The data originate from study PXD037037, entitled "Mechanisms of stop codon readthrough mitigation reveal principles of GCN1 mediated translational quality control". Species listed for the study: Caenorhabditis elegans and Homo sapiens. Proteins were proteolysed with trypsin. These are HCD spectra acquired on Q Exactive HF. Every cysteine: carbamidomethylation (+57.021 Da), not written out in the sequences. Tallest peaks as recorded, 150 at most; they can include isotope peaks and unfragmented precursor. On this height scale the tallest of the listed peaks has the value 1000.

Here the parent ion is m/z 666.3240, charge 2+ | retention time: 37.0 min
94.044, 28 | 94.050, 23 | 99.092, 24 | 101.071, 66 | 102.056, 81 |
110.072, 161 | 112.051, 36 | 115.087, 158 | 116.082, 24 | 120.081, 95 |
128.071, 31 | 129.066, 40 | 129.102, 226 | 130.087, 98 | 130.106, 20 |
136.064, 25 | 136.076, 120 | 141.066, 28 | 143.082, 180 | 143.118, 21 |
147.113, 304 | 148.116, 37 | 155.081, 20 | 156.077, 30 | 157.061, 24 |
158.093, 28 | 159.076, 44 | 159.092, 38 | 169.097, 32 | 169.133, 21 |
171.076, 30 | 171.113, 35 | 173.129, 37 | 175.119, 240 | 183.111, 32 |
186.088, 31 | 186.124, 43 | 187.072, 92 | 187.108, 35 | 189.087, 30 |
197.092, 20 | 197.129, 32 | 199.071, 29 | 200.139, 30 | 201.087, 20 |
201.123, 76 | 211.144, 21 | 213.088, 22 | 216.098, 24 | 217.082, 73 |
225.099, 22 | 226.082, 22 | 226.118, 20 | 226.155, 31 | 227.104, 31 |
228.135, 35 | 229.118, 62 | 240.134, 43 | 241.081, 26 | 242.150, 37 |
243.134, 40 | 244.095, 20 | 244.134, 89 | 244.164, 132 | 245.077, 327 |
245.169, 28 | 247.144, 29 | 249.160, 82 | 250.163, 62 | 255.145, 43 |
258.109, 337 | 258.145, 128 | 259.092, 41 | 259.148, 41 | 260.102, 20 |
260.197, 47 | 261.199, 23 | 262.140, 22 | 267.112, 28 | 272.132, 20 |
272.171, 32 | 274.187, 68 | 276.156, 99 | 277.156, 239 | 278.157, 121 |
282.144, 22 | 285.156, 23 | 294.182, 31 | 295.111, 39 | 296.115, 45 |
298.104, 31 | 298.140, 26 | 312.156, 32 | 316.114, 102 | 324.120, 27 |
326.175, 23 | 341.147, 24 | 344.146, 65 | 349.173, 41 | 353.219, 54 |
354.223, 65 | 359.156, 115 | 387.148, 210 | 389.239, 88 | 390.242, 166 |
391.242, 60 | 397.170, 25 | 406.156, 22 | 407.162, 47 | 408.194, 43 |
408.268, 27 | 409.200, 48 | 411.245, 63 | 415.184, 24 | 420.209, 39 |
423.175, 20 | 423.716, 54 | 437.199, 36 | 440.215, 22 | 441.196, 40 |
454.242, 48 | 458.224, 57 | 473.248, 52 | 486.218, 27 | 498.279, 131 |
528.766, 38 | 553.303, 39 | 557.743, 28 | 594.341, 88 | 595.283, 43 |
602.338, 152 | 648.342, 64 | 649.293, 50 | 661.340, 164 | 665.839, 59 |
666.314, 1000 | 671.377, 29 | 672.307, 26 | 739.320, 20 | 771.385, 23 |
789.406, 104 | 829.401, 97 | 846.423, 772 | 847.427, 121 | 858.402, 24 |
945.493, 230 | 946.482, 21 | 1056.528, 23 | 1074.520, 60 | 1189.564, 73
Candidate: AADEVGQYSHVR
Conf.: almost certain, 99%
PTMs: none | Elemental formula: C56H86N18O20 | Mass error: +5.2 ppm | Matched intensity: 38% | Bond coverage: 10 of 11 | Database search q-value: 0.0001 | Protein: Small ribosomal subunit protein uS2m (mrps-2, O17004) | Taxon: Caenorhabditis elegans | Measured neutral mass: 1330.633 Da
Assigned peaks: 846.423 = y7; 258.109 = b3; 175.119 = y1; 945.493 = y8; 387.148 = b4; 143.082 = b2; 661.340 = y5; 110.072 = H immonium; 115.087 = a2; 498.279 = y4; 847.427 = y7 M+1; 136.076 = Y immonium; 359.156 = a4; 789.406 = y6; 316.114 = internal ADE; 829.401 = y7-NH3; 102.056 = E immonium; 1189.564 = y10; 274.187 = y2; 101.071 = Q immonium; 344.146 = internal DEV; 411.245 = y3; 1074.520 = y9; 458.224 = a5; 423.716 = y7(2+); 473.248 = y8(2+); 595.283 = y10(2+); 528.766 = y9-H2O(2+); 298.104 = internal ADE-H2O; 158.093 = y1-NH3; 486.218 = b5; 415.184 = internal ADEV; 285.156 = internal VGQ; 771.385 = y6-H2O; 1056.528 = y9-H2O